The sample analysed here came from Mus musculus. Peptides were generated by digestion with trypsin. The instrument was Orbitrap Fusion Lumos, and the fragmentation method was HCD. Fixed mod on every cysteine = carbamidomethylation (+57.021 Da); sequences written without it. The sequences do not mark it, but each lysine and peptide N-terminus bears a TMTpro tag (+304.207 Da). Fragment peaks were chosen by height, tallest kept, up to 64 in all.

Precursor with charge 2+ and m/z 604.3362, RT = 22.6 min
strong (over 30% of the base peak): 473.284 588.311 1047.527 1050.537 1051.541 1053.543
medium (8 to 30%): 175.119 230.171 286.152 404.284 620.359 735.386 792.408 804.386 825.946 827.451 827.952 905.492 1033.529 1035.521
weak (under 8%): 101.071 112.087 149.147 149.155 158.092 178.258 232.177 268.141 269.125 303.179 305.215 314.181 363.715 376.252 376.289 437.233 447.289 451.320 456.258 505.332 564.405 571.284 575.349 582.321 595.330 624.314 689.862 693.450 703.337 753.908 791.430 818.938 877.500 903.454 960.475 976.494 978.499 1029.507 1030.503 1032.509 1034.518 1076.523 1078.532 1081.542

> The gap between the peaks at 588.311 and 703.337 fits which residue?
The interval measures 115.026 and matches aspartate (D), residue mass 115.027.

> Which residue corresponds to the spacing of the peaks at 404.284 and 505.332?
Gap of 101.048 observed, consistent with residue mass 101.048 for threonine (T).

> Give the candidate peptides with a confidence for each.
VTDN[Deamidated]GLQR
Certainty: very strong
Other possibilities: n/a

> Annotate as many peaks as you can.
101.071 -> immonium Q; 112.087 -> immonium R-NH3; 158.092 -> y1-NH3+; 175.119 -> y1+; 286.152 -> y2-NH3+; 303.179 -> y2+; 305.215 -> tag ion; 376.289 -> a1+; 404.284 -> b1+; 456.258 -> y4-NH3+; 473.284 -> y4+; 505.332 -> b2+; 571.284 -> y5-NH3+; 588.311 -> y5+; 595.330 -> precursor-H2O++; 620.359 -> b3+; 703.337 -> y6+; 735.386 -> b4+; 792.408 -> b5+; 804.386 -> y7+; 877.500 -> a6+; 905.492 -> b6+

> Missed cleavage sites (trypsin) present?
Zero missed sites.

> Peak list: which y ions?
y1, y2, y4, y5, y6 and y7.

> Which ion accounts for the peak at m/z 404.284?
The ion observed at m/z 404.284 is b1+. It represents the first residue (V), charge 1+.

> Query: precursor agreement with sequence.
That is an error of +4.1 ppm, since the calculated m/z is 604.3337.